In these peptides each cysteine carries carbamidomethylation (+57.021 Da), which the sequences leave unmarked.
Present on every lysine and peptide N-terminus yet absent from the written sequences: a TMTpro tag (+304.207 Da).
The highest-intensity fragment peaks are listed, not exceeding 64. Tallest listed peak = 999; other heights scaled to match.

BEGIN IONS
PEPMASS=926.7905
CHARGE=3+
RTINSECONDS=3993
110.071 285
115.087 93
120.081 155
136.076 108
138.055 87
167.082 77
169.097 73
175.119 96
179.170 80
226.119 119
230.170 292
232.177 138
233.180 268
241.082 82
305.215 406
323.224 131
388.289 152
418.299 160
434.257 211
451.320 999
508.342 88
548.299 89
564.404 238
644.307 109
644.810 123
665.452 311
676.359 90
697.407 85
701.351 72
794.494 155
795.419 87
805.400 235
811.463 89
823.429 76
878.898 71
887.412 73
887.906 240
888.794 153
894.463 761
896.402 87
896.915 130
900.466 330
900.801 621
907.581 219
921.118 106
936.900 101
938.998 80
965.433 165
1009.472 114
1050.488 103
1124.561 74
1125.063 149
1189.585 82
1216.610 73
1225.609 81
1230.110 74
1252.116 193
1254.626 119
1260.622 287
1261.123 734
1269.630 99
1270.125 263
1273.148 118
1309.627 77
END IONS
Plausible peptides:
1. ENQECPRS[+79.9663]LEEDLETLK (near certain)
PTMs: phosphorylation on S8 | Chemical formula: C101[13C]14H191N26[15N]4O44PS | Mass error: +2.0 ppm | Matched intensity: 30% | Backbone bonds with an ion: 10 of 16 | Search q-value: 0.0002 | Precursor neutral mass: 2777.350 Da
Peak labels: 451.320 -> y1; 564.404 -> y2; 665.452 -> y3; 794.494 -> y4; 907.581 -> y5; 434.257 -> b1; 548.299 -> b2; 676.359 -> b3; 805.400 -> b4; 965.433 -> b5; 644.307 -> b8-H3PO4²⁺; 887.412 -> b12-H3PO4²⁺; 921.118 -> parent-NH3³⁺; 305.215 -> cleaved tag; 644.810 -> b8-H3PO4²⁺ 13C

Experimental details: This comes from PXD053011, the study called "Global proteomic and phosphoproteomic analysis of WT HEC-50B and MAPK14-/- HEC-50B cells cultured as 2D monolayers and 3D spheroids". Sample source (organism): Homo sapiens. CSK lysis, reduction/alkylation, LysC/trypsin digestion, TMTpro 16plex labelling, pooling, high pH reversed-phase fractionation, Fe-NTA phosphopeptide enrichment; nanoLC on Aurora C18, 100 min gradient, Orbitrap Exploris 480 turboTMTpro, HCD. Conditions of this sample: strain: HEC-50B; material: cells; time: 12 days culture; extract: phosphopeptides (Fe-NTA enrichment); mixed conditions: wild type and MAPK14 knockout, 2D monolayer and 3D spheroid; fraction: 4. The enzyme used for digestion was trypsin. The instrument was Orbitrap Exploris 480, and the fragmentation method was HCD.